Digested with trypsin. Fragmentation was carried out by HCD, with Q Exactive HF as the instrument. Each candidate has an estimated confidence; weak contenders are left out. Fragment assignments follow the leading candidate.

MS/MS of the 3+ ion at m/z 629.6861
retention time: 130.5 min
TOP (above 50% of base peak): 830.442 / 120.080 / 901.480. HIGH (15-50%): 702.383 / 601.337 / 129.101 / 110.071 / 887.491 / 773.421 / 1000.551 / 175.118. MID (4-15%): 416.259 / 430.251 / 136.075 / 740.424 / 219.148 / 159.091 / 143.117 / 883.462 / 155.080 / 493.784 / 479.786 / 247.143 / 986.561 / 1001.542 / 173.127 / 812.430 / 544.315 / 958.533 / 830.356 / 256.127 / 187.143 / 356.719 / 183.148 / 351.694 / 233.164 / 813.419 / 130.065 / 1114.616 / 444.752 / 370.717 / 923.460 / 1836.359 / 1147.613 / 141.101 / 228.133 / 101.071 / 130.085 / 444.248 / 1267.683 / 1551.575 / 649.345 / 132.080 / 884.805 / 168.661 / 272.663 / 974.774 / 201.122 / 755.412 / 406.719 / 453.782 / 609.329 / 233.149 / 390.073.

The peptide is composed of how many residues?
Peptide length = 19 residues.

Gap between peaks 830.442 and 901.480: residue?
The gap comes to 71.038. The residue that fits is alanine (A), residue mass 71.037.

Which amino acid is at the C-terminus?
Arginine (R).

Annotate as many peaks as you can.
y1+ (175.118); y4+ (416.259); y5+ (544.315); y5++ (272.663); y6+ (601.337); y7+ (702.383); y7++ (351.694); y8+ (773.421); y9+ (830.442); y10+ (901.480); y11+ (1000.551); y12+ (1147.613); b2++ (129.101); b7+ (740.424); b7++ (370.717); b8+ (887.491); b8++ (444.248); b9+ (986.561); b9++ (493.784); b11+ (1114.616); y8-H2O+ (755.412); y9-H2O+ (812.430); y9-NH3+ (813.419); y9-H2O++ (406.719); y10-H2O+ (883.462); b6-H2O+ (609.329); internal PG (155.080); internal FV-CO (219.148); internal VAG (228.133); internal FV (247.143); internal PGT (256.127); Q immonium (101.071); F immonium (120.080)

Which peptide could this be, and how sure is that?
KKDPGTIFVAGATGQAGIR
Chance of being right: 99%
Next best: -